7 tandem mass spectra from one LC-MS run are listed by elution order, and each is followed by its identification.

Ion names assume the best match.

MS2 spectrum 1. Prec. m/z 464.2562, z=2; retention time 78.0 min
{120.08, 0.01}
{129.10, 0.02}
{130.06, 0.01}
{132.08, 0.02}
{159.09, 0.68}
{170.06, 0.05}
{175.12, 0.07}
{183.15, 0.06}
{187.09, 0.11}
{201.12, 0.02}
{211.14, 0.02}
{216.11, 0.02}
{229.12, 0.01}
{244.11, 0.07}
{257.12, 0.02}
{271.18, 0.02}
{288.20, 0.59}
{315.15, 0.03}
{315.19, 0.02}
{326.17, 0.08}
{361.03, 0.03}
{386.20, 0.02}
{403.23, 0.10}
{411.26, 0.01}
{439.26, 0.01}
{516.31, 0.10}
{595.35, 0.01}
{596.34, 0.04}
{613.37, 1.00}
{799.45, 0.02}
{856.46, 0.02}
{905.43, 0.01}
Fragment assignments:
- Imm-W, 159.09
- y1+, 175.12
- internal PI-CO, 183.15
- internal ID-CO, 201.12
- internal PI, 211.14
- internal GW-CO, 216.11
- internal ID, 229.12
- internal GW, 244.11
- y2-NH3+, 271.18
- y2+, 288.20
- b3+, 315.15
- internal PID, 326.17
- y3-NH3+, 386.20
- y3+, 403.23
- internal PIDI, 439.26
- y4+, 516.31
- y5-H2O+, 595.35
- y5-NH3+, 596.34
- y5+, 613.37
- y6+, 799.45
- y7+, 856.46
Best hit: AGWPIDIR
Confidence: 99%
Error: +0.5 ppm
From protein: aconitate hydratase (g.37025, A0A1B6G2I2)
Position in protein: 144-151

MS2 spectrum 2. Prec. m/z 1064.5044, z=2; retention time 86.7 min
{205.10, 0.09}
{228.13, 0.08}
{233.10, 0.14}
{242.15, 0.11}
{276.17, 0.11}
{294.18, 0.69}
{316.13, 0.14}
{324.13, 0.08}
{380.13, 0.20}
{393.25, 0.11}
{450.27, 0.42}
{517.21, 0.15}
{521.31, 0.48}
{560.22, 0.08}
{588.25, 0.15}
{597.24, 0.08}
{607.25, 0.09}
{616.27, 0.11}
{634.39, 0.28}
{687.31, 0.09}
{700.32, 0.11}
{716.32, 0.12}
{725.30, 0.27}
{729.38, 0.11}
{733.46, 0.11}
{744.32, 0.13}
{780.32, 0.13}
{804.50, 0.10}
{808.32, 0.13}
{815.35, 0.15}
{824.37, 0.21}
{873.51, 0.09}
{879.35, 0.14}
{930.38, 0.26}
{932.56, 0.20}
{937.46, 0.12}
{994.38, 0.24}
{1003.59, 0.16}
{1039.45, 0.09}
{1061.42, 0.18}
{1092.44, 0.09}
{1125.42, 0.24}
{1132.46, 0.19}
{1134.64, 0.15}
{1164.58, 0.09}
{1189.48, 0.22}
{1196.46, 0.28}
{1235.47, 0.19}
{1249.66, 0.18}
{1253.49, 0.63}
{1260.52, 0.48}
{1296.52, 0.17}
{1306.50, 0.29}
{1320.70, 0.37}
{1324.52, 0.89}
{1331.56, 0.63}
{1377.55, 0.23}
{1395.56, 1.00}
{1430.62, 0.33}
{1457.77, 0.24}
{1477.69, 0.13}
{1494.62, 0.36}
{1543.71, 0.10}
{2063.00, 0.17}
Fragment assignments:
- a2+, 205.10
- internal AGV, 228.13
- b2+, 233.10
- internal AAV, 242.15
- y2-H2O+, 276.17
- y2+, 294.18
- b3-CH4SO+, 316.13
- internal HAD, 324.13
- b3+, 380.13
- y3+, 393.25
- y4+, 450.27
- y5+, 521.31
- b5-CH4SO+, 607.25
- y6+, 634.39
- y15++, 729.38
- y7+, 733.46
- b6-CH4SO+, 744.32
- a6+, 780.32
- y8+, 804.50
- b6+, 808.32
- b7-CH4SO+, 815.35
- b7+, 879.35
- b8-CH4SO+, 930.38
- y10+, 932.56
- b8+, 994.38
- y11+, 1003.59
- b9-CH4SO+, 1061.42
- b9+, 1125.42
- b10-CH4SO+, 1132.46
- y12+, 1134.64
- b11-CH4SO+, 1189.48
- b10+, 1196.46
- b11-H2O+, 1235.47
- y13+, 1249.66
- b11+, 1253.49
- b12-CH4SO+, 1260.52
- a12+, 1296.52
- b12-H2O+, 1306.50
- y14+, 1320.70
- b12+, 1324.52
- b13-CH4SO+, 1331.56
- b13-H2O+, 1377.55
- b13+, 1395.56
- b14-CH4SO+, 1430.62
- y15+, 1457.77
- b14+, 1494.62
- b15-CH4SO+, 1543.71
Best hit: TMM(+15.99)YQHADMAGAAVIAGVFK
Confidence: 98%
Error: -0.4 ppm

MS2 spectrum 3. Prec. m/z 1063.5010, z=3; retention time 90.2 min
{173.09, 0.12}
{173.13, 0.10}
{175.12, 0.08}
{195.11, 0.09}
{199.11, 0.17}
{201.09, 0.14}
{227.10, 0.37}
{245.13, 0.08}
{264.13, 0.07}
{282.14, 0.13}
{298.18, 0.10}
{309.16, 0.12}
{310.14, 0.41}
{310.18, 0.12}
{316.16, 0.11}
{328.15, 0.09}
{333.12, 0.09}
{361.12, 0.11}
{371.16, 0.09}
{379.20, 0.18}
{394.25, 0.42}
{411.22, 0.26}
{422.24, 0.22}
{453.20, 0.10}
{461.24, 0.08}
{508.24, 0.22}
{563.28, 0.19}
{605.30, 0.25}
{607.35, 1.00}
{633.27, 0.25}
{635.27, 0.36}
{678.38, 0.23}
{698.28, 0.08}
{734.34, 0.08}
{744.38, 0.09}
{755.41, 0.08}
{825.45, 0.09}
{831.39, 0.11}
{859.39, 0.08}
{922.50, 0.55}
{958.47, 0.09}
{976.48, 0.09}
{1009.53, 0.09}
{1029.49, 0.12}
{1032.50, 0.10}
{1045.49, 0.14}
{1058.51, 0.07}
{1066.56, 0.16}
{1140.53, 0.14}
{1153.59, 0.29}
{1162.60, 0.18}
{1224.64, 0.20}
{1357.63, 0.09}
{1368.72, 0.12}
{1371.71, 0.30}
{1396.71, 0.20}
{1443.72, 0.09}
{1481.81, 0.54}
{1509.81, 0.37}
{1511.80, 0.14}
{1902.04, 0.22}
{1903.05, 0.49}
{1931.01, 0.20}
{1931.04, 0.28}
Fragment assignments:
- a2+, 173.09
- b2+, 201.09
- internal PVT, 298.18
- y2+, 310.18
- internal PFA, 316.16
- a3+, 333.12
- b3+, 361.12
- y3+, 411.22
- internal PVTY, 461.24
- y5+, 607.35
- y6+, 678.38
- y7+, 825.45
- y8+, 922.50
- y9+, 1009.53
- y10+, 1066.56
- y11+, 1153.59
- y12+, 1224.64
- y13+, 1371.71
Best hit: AEC(+57.02)TAEQAYIHTNGTAVFASGSPFAPVTYK
Confidence: 90%
Error: -3.4 ppm
From protein: Malic enzyme NAD-binding domain-containing protein (g.20459, A0A1B6FMQ3)
Position in protein: 107-136

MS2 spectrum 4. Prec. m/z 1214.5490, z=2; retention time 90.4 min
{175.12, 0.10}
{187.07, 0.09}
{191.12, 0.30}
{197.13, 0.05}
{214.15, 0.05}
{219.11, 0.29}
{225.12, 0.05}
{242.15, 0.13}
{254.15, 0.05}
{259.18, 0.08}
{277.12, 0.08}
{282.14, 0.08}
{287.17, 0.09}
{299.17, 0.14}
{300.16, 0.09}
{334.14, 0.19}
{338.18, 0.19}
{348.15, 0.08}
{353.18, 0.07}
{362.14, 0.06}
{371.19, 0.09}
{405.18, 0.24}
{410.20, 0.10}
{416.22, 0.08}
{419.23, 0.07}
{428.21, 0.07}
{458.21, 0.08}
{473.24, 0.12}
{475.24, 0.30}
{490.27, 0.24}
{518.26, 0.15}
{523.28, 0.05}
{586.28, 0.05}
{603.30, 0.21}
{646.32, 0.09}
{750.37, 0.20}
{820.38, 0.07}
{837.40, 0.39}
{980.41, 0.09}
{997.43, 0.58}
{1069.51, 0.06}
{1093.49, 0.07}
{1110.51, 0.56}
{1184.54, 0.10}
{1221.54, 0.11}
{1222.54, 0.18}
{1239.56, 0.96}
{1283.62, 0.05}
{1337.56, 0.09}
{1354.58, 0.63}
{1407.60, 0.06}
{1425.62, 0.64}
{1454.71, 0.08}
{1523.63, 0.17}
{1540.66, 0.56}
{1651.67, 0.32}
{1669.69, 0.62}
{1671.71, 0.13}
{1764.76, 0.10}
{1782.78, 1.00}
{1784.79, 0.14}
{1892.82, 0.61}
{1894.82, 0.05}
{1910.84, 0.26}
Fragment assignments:
- y1+, 175.12
- internal EG, 187.07
- a2+, 191.12
- internal LQ-CO, 214.15
- b2+, 219.11
- internal LQ, 242.15
- internal FE, 277.12
- internal EGL-H2O, 282.14
- internal GLQ, 299.17
- internal EGL, 300.16
- internal FEG, 334.14
- y2+, 338.18
- b3+, 348.15
- internal QLE-H2O, 353.18
- internal QLE, 371.19
- b4+, 405.18
- internal EGLQ, 428.21
- y3-NH3+, 458.21
- y3+, 475.24
- a5+, 490.27
- b5+, 518.26
- y4-NH3+, 586.28
- y4+, 603.30
- b6+, 646.32
- y5+, 750.37
- y6-NH3+, 820.38
- y6+, 837.40
- y7-NH3+, 980.41
- y7+, 997.43
- y8-NH3+, 1093.49
- y8+, 1110.51
- y9-H2O+, 1221.54
- y9-NH3+, 1222.54
- y9+, 1239.56
- y10-NH3+, 1337.56
- y10+, 1354.58
- y11-H2O+, 1407.60
- y11+, 1425.62
- y12-NH3+, 1523.63
- y12+, 1540.66
- y13-H2O+, 1651.67
- y13+, 1669.69
- y14-H2O+, 1764.76
- y14+, 1782.78
- y15-H2O+, 1892.82
- y15+, 1910.84
Best hit: AFEGLQLEDADELC(+57.02)SFQHYR
Confidence: 99%
Error: +1.4 ppm
From protein: Radial spoke head protein 9 homolog (g.28612, A0A1B6FI50)
Position in protein: 268-287

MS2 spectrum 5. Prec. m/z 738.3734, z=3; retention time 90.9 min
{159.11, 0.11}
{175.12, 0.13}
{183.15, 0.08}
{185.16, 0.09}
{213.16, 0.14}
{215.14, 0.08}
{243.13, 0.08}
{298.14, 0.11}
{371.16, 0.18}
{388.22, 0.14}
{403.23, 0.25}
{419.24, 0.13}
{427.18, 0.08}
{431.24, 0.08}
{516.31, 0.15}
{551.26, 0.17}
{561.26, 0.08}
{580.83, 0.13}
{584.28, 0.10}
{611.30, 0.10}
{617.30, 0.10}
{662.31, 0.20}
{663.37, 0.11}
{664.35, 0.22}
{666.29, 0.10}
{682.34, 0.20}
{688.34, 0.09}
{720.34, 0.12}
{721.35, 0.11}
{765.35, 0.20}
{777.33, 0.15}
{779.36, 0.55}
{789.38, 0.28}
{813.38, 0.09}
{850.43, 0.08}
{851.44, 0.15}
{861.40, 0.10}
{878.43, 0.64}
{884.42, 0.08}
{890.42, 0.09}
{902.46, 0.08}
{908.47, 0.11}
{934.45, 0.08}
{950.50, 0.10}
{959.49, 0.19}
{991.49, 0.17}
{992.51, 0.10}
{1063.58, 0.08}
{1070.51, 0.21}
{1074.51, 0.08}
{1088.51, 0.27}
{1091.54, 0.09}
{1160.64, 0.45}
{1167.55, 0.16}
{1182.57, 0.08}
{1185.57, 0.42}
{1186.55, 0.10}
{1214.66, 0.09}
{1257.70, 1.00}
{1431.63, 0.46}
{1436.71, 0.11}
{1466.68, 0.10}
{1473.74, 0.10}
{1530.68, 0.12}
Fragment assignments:
- y1+, 175.12
- a2+, 185.16
- b2+, 213.16
- y5+, 561.26
- y11-H2O++, 584.28
- y6+, 662.31
- y7+, 777.33
- y8+, 890.42
- y10-H2O+, 1070.51
- y10+, 1088.51
- y11-H2O+, 1167.55
- y11+, 1185.57
Best hit: VLMLTLQNDPPTLDTGAEER
Confidence: 90%
Error: -2.8 ppm
From protein: non-specific serine/threonine protein kinase (g.40580, A0A1B6FXB6)
Position in protein: 320-339
Looks chimeric with: LGEHNIDVLEGNEQFINAAK (3+), giving y4+ 403.23, y5+ 516.31, b5+ 551.26, b7+ 779.36, b8+ 878.43, y10+ 1091.54

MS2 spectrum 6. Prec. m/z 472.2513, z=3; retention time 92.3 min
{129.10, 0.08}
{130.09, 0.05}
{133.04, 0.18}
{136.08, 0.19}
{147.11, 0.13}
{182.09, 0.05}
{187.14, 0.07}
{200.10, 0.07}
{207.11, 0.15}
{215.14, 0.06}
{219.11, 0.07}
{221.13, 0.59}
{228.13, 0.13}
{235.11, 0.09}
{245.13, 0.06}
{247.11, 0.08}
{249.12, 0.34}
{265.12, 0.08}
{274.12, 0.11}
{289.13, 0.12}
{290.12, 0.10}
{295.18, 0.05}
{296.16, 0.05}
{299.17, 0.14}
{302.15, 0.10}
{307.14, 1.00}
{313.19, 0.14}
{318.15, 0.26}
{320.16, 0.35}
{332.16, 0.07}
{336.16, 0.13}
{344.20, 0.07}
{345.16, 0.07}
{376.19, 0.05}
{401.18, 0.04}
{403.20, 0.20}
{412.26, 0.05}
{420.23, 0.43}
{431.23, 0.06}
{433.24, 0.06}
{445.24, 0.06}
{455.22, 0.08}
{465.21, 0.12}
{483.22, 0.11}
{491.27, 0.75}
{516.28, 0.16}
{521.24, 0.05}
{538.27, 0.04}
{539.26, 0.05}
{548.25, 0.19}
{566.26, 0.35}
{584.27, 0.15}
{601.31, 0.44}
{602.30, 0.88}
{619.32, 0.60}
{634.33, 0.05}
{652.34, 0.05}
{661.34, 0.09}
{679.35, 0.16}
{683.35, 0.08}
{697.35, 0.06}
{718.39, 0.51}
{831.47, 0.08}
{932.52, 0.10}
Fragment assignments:
- y1-H2O+, 129.10
- y1-NH3+, 130.09
- Imm-C(cam), 133.04
- Imm-Y, 136.08
- y1+, 147.11
- internal TI-CO, 187.14
- internal QA, 200.10
- internal AY-CO, 207.11
- internal TI, 215.14
- internal FA, 219.11
- a2+, 221.13
- internal VQ, 228.13
- internal AY, 235.11
- internal YT-H2O, 247.11
- b2+, 249.12
- internal YT, 265.12
- internal LC(+57.02), 274.12
- y2-H2O+, 289.13
- y2-NH3+, 290.12
- internal VQA, 299.17
- b3-H2O+, 302.15
- y2+, 307.14
- internal QAL, 313.19
- internal AYT-H2O, 318.15
- b3+, 320.16
- internal AYT, 336.16
- internal ALC(+57.02), 345.16
- y3-NH3+, 403.20
- internal IVQA, 412.26
- y3+, 420.23
- b4-H2O+, 465.21
- b4+, 483.22
- y4+, 491.27
- b5-H2O+, 566.26
- b5+, 584.27
- y5-NH3+, 602.30
- y5+, 619.32
- b6-H2O+, 679.35
- b6+, 697.35
- y6+, 718.39
- y7+, 831.47
- y8+, 932.52
Best hit: TFAYTIVQALC(+57.02)K
Confidence: 99%
Error: -0.4 ppm
From protein: Cytosol aminopeptidase (g.25466, A0A1B6F785)
Position in protein: 241-252

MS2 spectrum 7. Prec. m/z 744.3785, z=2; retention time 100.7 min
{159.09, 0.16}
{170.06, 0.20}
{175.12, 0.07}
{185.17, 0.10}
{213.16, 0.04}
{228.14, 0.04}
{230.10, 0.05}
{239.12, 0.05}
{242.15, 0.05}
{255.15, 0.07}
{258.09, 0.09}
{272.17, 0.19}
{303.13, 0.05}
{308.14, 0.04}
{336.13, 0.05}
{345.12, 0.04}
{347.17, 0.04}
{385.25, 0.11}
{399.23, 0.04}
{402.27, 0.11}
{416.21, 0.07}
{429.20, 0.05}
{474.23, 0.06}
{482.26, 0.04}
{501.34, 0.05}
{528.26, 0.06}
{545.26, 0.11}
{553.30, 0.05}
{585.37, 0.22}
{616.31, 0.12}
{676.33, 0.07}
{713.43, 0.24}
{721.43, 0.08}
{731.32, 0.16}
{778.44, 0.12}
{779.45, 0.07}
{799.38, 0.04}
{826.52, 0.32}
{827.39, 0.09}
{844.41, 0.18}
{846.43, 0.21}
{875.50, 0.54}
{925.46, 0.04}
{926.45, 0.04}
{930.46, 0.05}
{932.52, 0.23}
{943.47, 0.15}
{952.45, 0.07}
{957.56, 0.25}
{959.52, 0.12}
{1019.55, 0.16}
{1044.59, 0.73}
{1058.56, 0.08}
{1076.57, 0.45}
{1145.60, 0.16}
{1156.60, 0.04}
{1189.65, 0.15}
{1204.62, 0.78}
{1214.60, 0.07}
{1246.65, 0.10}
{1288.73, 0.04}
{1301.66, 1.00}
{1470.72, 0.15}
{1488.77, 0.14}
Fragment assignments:
- Imm-W, 159.09
- y1+, 175.12
- internal PC(+57.02)-CO, 230.10
- internal LQ, 242.15
- y2-NH3+, 255.15
- internal PC(+57.02), 258.09
- y2+, 272.17
- internal PC(+57.02)S, 345.12
- y3+, 385.25
- y5+, 585.37
- y6+, 713.43
- y7+, 826.52
- y8+, 957.56
- y9+, 1044.59
- y10+, 1204.62
- y11+, 1301.66
Best hit: WPC(+57.02)SMLQSILPR
Confidence: 99%
Error: -0.0 ppm
From protein: Alpha-1,4 glucan phosphorylase (g.41785, A0A1B6EN98)
Position in protein: 388-399

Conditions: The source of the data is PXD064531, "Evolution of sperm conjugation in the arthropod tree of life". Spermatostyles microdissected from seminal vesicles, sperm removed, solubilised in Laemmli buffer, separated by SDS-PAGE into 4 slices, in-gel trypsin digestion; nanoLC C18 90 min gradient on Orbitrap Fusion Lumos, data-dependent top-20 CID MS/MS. Sample details: organism: Cuerna striata; material: spermatostyles (pooled from several males); extract: SDS-PAGE gel slice, in-gel tryptic digest; fraction: gel slice 3. Digestion: trypsin. The peptides were measured on Orbitrap Fusion Lumos.